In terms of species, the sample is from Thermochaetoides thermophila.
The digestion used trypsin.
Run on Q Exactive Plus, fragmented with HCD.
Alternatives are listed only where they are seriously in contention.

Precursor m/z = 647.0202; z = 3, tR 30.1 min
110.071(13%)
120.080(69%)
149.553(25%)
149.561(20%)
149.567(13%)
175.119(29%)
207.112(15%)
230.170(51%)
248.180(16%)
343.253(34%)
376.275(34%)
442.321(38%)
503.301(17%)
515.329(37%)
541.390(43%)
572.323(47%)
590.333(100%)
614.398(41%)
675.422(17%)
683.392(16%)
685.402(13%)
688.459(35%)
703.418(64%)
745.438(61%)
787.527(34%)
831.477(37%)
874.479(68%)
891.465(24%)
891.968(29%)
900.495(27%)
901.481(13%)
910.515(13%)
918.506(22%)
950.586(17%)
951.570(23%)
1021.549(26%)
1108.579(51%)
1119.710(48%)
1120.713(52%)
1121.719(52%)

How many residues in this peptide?
The peptide is 15 residues long.

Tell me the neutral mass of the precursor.
The m/z less the proton mass (1.00728), all multiplied by 3, is 1938.039 Da.

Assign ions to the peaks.
120.080: Imm-F | 175.119: y1 | 230.170: tag ion | 503.301: b3 | 515.329: y4 | 572.323: b4-H2O | 590.333: b4 | 614.398: y5 | 675.422: a5 | 685.402: b5-H2O | 703.418: b5 | 745.438: y6 | 831.477: b6 | 874.479: y7 | 900.495: b7-H2O | 901.481: b7-NH3 | 918.506: b7 | 1021.549: y8 | 1108.579: y9

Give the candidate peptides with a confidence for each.
[TMT6plex]-SVSSLQSFEMVQVIR
Certainty: firm, 99%

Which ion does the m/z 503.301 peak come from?
It is b3 at m/z 503.301: the first 3 residues (SVS), charge 1+.

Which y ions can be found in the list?
y1, y4, y5, y6, y7, y8 and y9.

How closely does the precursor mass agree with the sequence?
-3.1 ppm, based on a calculated m/z of 647.0222.